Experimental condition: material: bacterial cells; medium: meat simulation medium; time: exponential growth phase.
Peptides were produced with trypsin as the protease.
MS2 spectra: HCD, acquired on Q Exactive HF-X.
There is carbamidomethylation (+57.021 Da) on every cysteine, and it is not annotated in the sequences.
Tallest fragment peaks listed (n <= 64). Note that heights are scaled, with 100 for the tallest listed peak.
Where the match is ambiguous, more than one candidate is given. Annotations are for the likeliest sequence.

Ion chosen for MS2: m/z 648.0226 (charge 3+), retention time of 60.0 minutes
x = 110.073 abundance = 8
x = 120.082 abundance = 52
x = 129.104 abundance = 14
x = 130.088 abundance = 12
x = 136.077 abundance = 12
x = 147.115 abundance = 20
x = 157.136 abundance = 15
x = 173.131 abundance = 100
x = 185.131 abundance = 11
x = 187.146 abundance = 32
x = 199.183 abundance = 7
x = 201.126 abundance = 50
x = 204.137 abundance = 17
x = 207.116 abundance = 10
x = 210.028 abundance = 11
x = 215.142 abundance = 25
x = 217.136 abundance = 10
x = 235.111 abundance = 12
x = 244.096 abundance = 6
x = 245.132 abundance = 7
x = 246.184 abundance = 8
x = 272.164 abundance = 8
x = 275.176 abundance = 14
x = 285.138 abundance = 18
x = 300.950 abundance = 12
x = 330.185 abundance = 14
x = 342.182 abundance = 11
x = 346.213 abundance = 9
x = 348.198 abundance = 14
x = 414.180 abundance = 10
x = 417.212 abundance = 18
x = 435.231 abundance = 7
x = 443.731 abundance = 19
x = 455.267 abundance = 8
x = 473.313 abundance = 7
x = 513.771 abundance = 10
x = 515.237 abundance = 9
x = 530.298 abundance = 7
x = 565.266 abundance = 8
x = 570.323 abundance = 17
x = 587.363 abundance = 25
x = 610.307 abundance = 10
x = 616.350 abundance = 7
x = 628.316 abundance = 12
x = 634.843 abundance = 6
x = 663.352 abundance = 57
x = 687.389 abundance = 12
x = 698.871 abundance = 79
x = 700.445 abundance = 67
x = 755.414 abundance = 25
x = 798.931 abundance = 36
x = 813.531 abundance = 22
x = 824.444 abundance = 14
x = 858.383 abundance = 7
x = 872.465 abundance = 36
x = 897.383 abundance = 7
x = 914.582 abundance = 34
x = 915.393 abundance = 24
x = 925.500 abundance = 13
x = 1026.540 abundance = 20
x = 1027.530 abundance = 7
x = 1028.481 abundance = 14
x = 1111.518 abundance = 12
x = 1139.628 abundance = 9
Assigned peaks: 110.073 immonium H | 120.082 immonium F | 129.104 y1-H2O | 130.088 y1-NH3 | 147.115 y1 | 246.184 y2 | 272.164 int. GLT | 285.138 b2 | 342.182 int. LNN | 414.180 b3 | 455.267 int. ILNN | 473.313 y4 | 515.237 b4 | 565.266 b10++ | 570.323 y5-NH3 | 587.363 y5 | 610.307 b5-H2O | 628.316 b5 | 700.445 y6 | 813.531 y7 | 858.383 b7 | 897.383 b8-H2O | 914.582 y8 | 915.393 b8 | 1028.481 b9 | 1111.518 b10-H2O
Shortlist:
1) FHETIN[Deamidated]DGLTILNNLVK	favoured
2) FHETIN[Deamidated]DGLTILNNIVK	outside chance
I/L variants: identical fragment masses.
Precursor neutral mass: 1941.046 Da